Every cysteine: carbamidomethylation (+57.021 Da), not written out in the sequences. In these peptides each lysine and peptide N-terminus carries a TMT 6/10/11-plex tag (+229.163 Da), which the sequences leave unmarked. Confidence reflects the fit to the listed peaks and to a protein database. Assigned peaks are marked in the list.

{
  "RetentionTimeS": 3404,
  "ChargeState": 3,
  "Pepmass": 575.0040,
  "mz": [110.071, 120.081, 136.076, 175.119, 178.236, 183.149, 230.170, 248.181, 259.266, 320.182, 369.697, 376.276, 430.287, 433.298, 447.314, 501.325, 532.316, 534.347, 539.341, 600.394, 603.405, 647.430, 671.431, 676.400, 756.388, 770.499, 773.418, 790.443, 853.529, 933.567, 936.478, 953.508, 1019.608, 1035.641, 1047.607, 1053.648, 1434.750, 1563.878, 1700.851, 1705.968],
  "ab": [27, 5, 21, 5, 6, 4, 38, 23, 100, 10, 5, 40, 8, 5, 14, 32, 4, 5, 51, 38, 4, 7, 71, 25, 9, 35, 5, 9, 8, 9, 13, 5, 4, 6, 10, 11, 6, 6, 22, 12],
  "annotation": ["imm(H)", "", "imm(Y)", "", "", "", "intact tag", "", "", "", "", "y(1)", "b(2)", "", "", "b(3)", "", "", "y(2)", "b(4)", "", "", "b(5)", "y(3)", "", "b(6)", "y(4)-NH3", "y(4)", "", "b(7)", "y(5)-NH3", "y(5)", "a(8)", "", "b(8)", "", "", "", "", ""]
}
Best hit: SLAVAVYNHYK - 99%
Chemical formula: C75[13C]8H129N17[15N]2O20
Monoisotopic mass: 1721.9870 Da
Explained intensity: 62%
Backbone bonds with an ion: 9 of 10
Protein: ATP-dependent Clp protease ATP-binding subunit ClpX (clpX, P50866)
Precursor neutral mass: 1721.990 Da
Stretches of unproven order: S1-L2

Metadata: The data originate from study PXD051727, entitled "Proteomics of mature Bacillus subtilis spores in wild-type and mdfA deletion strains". Organism of origin: Bacillus subtilis PY79. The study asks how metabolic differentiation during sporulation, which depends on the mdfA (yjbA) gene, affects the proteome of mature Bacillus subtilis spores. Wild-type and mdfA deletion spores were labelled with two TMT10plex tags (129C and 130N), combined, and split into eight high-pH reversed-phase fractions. Sample conditions: strain: PY79; material: mature spores; extract: high pH reversed-phase peptide fraction; fraction: 6. Enzyme used for proteolysis: trypsin. MS used: Orbitrap Fusion.